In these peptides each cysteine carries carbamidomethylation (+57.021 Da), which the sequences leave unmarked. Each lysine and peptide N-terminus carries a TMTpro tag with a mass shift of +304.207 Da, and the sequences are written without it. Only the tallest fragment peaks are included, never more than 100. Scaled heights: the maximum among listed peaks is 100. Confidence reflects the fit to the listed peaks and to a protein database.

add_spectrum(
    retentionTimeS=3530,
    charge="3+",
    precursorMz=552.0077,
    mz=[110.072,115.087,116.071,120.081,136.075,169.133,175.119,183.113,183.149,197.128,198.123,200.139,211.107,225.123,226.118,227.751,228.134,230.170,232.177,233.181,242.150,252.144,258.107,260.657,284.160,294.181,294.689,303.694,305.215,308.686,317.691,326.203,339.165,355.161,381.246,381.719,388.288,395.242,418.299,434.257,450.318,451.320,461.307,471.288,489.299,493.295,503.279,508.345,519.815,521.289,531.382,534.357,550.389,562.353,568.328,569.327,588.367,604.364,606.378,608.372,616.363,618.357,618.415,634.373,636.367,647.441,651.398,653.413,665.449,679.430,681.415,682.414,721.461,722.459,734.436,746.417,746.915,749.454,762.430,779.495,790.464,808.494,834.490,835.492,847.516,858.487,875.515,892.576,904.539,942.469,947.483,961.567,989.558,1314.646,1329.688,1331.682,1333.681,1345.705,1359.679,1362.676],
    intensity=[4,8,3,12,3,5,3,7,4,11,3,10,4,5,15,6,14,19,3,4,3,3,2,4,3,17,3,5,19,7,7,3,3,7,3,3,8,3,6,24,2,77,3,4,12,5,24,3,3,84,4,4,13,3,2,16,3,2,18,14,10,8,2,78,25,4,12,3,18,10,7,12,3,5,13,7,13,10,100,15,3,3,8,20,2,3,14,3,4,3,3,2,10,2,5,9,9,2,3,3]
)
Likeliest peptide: ESLQLNLTK
Confidence in the match: very high
Lower-ranked matches: n/a
Monoisotopic mass: 1652.9958 Da
Mass error: +3.3 ppm
Backbone bonds with an ion: 7 of 8
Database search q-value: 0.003
Protein: Microtubule-associated protein RP/EB family member 1 (MAPRE1, Q15691)
Protein positions: 26-34
Organism: Homo sapiens
Measured neutral mass: 1653.001 Da
Specificity: one end was not made by the enzyme
Order not fixed by the main ion series: L7-T8
Assigned peaks: 451.320 -> y(1), 665.449 -> y(3), 779.495 -> y(4), 892.576 -> y(5), 434.257 -> b(1), 521.289 -> b(2), 634.373 -> b(3), 762.430 -> b(4), 875.515 -> b(5), 989.558 -> b(6), 534.357 -> y(2)-H2O, 647.441 -> y(3)-H2O, 381.246 -> y(4)-H2O++, 503.279 -> b(2)-H2O, 616.363 -> b(3)-H2O, 858.487 -> b(5)-NH3, 493.295 -> a(2), 606.378 -> a(3), 734.436 -> a(4), 847.516 -> a(5), 961.567 -> a(6), 200.139 -> int(LN-CO), 228.134 -> int(LN), 242.150 -> int(LQ), 305.215 -> whole tag

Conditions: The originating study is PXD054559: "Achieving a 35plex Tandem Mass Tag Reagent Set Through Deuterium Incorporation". Sample: Homo sapiens. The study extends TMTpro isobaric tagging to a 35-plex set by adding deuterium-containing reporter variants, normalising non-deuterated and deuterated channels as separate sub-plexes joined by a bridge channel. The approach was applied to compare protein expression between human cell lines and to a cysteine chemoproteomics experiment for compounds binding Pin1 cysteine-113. Experimental condition: material: cells. Digestion enzyme: trypsin. Fragmentation mode: HCD.